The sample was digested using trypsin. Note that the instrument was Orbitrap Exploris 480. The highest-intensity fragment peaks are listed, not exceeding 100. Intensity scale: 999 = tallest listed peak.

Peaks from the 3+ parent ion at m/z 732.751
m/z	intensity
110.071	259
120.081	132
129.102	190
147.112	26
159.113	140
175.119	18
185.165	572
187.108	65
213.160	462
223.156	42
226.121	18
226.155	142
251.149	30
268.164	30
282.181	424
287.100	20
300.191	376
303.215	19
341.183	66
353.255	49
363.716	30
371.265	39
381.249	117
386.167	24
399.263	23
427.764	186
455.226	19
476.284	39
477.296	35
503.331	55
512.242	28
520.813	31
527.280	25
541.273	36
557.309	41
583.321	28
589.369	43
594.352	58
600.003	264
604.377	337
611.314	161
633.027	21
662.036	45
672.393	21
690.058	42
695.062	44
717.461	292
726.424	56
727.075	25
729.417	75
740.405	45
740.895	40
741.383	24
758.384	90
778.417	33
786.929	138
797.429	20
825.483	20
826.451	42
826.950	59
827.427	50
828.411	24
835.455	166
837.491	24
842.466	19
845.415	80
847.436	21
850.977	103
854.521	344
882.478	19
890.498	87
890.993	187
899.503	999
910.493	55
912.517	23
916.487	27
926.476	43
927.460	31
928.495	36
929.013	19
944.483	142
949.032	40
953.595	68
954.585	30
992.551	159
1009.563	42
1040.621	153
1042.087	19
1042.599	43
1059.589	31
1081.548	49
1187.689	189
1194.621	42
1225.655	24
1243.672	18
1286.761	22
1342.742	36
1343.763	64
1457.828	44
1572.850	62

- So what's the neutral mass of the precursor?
  Applying (m/z − 1.00728) × 3 yields 2195.231 Da.

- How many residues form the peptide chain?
  20 residues.

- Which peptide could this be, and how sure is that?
  IVSVPKDNGVFSVHITSLRK 99%

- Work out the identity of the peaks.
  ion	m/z
H immonium	110.07
F immonium	120.08
y1-18	129.10
y1	147.11
int VS-28	159.11
a2	185.17
int VS	187.11
b2	213.16
int HI-28	223.16
int PK	226.16
int HI	251.15
b3-18	282.18
int DNG	287.10
b3	300.19
y2	303.22
int PKD	341.18
a4	371.27
b4-18	381.25
int DNGV	386.17
b4	399.26
y7^2	427.76
int PKDN	455.23
y8^2	477.30
y4	503.33
y9^2	520.81
y10^2	594.35
y5	604.38
int PKDNGV	611.31
y17^3	633.03
y18^3	662.04
y12^2	672.39
y19^3	695.06
y6	717.46
parent-17^3	727.08
y13^2	729.42
b14^2	740.41
y14-17^2	778.42
y14^2	786.93
y7-17	837.49
y15-17^2	842.47
y15^2	850.98
y7	854.52
b17-17^2	882.48
y16-18^2	890.50
b17^2	890.99
y16^2	899.50
b9	910.49
y17^2	949.03
y8	953.60
y18^2	992.55
b10	1009.56
y9	1040.62
y19^2	1042.09
y10	1187.69
b12-18	1225.66
b12	1243.67
y11	1286.76
b13	1342.74
y12	1343.76
y13	1457.83
y14	1572.85